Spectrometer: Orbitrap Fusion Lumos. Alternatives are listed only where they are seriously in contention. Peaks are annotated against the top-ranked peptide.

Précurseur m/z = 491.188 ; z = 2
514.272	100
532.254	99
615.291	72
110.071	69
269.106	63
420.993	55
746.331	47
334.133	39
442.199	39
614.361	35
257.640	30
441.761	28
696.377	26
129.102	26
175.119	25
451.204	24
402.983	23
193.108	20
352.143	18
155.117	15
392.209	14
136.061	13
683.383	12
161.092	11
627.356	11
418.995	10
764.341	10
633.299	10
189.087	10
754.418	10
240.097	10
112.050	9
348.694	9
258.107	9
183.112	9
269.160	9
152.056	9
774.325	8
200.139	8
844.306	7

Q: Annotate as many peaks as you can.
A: y1 +R at 175.119, y4 +PME at 532.254, y6 +MT(ph) at 844.306, b2 +HM at 269.106, y5-H3PO4 at 615.291, y6-H3PO4 at 746.331, b3-H3PO4 at 352.143, precursor-H3PO4^2 at 442.199, imm(H) at 110.071

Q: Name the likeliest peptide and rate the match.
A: HMT(ph)PMER
Estimated confidence: 99%
Close rivals: n/a

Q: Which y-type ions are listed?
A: y1, y4 and y6.

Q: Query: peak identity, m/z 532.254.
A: The peak at m/z 532.254 is the ion y4, which here means the last 4 residues (PMER), charge 1+.

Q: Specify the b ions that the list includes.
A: b2.